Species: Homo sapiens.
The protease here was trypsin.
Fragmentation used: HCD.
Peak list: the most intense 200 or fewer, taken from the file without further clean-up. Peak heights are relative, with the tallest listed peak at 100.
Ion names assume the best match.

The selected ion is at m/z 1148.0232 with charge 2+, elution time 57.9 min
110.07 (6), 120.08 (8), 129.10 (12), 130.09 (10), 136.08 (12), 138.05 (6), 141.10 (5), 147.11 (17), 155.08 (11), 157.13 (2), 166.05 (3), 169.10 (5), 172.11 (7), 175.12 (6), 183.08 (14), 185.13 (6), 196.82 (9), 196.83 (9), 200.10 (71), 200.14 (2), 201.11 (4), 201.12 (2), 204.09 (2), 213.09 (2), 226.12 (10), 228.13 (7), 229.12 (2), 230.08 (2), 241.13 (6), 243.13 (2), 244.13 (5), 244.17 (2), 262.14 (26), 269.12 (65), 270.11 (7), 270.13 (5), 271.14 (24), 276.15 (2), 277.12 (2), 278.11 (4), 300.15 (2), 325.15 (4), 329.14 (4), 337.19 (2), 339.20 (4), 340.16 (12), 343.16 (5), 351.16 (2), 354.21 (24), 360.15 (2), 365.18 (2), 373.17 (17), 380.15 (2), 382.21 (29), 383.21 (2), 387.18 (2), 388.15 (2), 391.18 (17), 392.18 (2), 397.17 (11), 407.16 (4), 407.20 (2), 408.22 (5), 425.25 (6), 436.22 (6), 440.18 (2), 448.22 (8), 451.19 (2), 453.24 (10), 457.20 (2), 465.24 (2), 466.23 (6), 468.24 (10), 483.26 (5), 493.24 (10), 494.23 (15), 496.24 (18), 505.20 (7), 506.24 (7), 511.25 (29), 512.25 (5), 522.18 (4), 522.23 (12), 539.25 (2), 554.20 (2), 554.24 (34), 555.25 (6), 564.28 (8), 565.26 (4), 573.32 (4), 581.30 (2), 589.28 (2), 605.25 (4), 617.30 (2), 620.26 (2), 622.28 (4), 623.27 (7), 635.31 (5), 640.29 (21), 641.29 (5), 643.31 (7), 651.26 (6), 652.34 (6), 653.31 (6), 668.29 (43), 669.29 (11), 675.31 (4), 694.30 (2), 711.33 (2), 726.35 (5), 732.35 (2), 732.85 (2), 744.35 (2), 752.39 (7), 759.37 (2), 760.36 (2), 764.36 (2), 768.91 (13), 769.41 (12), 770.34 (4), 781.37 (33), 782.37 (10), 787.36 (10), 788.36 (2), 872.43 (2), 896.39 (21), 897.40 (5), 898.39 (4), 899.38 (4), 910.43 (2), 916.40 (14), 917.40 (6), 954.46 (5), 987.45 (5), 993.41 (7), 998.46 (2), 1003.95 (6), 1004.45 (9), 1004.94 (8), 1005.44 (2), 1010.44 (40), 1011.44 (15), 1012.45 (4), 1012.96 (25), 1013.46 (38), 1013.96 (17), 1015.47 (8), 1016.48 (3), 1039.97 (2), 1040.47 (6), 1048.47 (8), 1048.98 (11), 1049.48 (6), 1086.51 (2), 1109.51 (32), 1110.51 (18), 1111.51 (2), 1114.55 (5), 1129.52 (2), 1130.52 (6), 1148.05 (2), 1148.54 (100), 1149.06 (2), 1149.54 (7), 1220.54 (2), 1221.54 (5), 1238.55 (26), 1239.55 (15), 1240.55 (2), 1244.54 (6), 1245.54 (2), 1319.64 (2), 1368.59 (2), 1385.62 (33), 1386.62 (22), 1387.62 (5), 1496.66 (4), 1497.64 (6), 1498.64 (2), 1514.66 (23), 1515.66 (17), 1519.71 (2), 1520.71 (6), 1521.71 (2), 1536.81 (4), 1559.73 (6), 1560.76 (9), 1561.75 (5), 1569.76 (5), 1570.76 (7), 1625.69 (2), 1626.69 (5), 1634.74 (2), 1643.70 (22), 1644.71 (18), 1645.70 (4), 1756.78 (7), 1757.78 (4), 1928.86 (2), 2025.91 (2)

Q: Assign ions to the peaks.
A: 147.11 is y1, 262.14 is y2, 391.18 is y3, 554.24 is y4, 668.29 is y5, 896.39 is y7, 1010.44 is y8, 1109.51 is y9, 1238.55 is y10, 1385.62 is y11, 1643.70 is y13, 1756.78 is y14, 1012.96 is y17^2, 1048.47 is y18^2, 200.10 is b2, 271.14 is b3, 539.25 is b6, 652.34 is b7, 910.43 is b9, 1514.66 is b14, 129.10 is y1-18, 130.09 is y1-17, 244.13 is y2-18, 373.17 is y3-18, 651.26 is y5-17, 993.41 is y8-17, 1220.54 is y10-18, 1368.59 is y11-17, 1625.69 is y13-18, 1003.95 is y17-18^2, 1004.45 is y17-17^2, 183.08 is b2-17, 351.16 is b4-17, 407.20 is b5-18, 522.23 is b6-17, 635.31 is b7-17, 764.36 is b8-17, 1040.47 is b10-17, 1496.66 is b14-18, 1497.64 is b14-17, 172.11 is a2, 141.10 is internal AP-28, 155.08 is internal PG, 169.10 is internal AP, 200.14 is internal NL-28, 201.12 is internal EV-28, 226.12 is internal APG, 228.13 is internal NL, 229.12 is internal EV, 230.08 is internal ND, 243.13 is internal LE, 269.12 is internal PGN, 277.12 is internal EF, 278.11 is internal NY, 325.15 is internal EVN-18, 329.14 is internal VND, 340.16 is internal APGN, 343.16 is internal EVN, 382.21 is internal PGNL, 407.16 is internal NYE, 457.20 is internal NDLN, 511.25 is internal PGNLE, 522.18 is internal NYED, 640.29 is internal PGNLEE, 120.08 is imm F, 136.08 is imm Y, 201.11 is b2 isotope, 270.13 is internal PGN isotope, 383.21 is internal PGNL isotope, 392.18 is y3 isotope, 512.25 is internal PGNLE isotope, 555.25 is y4 isotope, 641.29 is internal PGNLEE isotope, 669.29 is y5 isotope, 897.40 is y7 isotope, 1011.44 is y8 isotope, 1012.45 is y8 2nd isotope, 1013.46 is y17^2 isotope, 1013.96 is y17^2 2nd isotope, 1048.98 is y18^2 isotope, 1049.48 is y18^2 2nd isotope, 1110.51 is y9 isotope, 1111.51 is y9 2nd isotope, 1239.55 is y10 isotope, 1240.55 is y10 2nd isotope, 1386.62 is y11 isotope, 1387.62 is y11 2nd isotope, 1498.64 is b14-17 isotope, 1515.66 is b14 isotope, 1644.71 is y13 isotope, 1645.70 is y13 2nd isotope, 1757.78 is y14 isotope

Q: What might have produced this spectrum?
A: AQAPGNLEEFEVNDLNYEDK, probability 99%

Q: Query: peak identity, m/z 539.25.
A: Ion: b6. m/z: 539.25. Corresponds to the first 6 residues (AQAPGN), charge 1+.

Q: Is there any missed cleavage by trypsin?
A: None present.

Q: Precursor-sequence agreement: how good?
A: The calculated value is m/z 1148.0242, and the resulting error is -0.9 ppm.